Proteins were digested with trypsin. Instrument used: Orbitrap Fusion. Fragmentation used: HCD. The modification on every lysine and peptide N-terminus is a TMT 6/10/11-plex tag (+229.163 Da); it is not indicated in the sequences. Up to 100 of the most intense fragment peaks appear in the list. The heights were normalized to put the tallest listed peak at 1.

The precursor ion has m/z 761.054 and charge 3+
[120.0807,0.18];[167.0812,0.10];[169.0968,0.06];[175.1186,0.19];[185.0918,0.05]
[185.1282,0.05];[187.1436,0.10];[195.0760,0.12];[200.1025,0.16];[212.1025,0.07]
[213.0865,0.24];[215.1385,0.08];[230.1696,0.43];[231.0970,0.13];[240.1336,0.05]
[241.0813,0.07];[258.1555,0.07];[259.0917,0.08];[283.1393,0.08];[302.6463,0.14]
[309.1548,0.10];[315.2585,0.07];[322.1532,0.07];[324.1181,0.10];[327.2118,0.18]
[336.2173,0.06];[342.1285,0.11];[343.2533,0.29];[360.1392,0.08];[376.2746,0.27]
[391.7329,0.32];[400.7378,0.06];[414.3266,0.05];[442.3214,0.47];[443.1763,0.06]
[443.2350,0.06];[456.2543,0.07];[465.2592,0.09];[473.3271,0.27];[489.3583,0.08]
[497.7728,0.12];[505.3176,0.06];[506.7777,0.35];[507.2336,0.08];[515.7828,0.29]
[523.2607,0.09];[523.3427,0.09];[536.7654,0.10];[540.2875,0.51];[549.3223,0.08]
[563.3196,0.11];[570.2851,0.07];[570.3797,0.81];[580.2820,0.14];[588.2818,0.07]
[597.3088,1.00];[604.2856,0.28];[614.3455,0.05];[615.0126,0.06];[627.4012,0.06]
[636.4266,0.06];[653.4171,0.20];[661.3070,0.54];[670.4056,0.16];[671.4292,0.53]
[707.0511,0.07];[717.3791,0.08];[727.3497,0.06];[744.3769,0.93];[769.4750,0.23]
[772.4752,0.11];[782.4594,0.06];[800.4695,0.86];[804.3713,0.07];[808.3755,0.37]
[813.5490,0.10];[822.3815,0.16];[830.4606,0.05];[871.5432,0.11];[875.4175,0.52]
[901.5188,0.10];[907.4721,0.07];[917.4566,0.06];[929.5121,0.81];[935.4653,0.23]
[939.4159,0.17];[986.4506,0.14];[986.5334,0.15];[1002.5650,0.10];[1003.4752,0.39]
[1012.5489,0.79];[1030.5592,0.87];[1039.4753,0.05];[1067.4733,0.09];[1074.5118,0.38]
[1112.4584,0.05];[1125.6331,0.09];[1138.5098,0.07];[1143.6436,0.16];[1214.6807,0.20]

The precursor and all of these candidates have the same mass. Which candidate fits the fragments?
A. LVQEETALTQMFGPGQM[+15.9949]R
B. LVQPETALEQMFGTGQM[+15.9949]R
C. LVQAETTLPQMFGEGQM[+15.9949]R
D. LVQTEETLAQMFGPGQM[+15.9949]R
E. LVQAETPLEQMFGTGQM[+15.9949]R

D

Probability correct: 99%
Peak assignments:
  597.3088 y6-CH4SO
  744.3769 y7-CH4SO
  1030.5592 b7
  800.4695 b5
  570.3797 b3
  929.5121 b6
  1012.5489 b7-H2O
  661.3070 y6
  671.4292 b4
  875.4175 y8-CH4SO
  540.2875 y5-CH4SO
  442.3214 b2
  230.1696 whole tag
  1003.4752 y9-CH4SO
  1074.5118 y10-CH4SO
  808.3755 y7
  343.2533 b1
  604.2856 y5
  213.0865 int. TE-H2O
  653.4171 b4-H2O
  1214.6807 b9
  175.1186 y1
  120.0807 imm F
  939.4159 y8
  1143.6436 b8
  200.1025 int. AQ
  302.6463 y5++
  231.0970 int. TE
  342.1285 int. TEE-H2O
  772.4752 a5
  901.5188 a6
  187.1436 int. TL-CO
  1002.5650 a7
  1125.6331 b8-H2O
  1067.4733 y9
  507.2336 y4
  360.1392 int. TEE
  259.0917 int. EE
  283.1393 int. PGQ
  215.1385 int. TL
  315.2585 a1
  1138.5098 y10
  258.1555 y2-CH4SO
  241.0813 int. EE-H2O
  212.1025 int. GPG
  322.1532 y2
  443.2350 y4-CH4SO
  782.4594 b5-H2O
  185.1282 int. LA
  414.3266 a2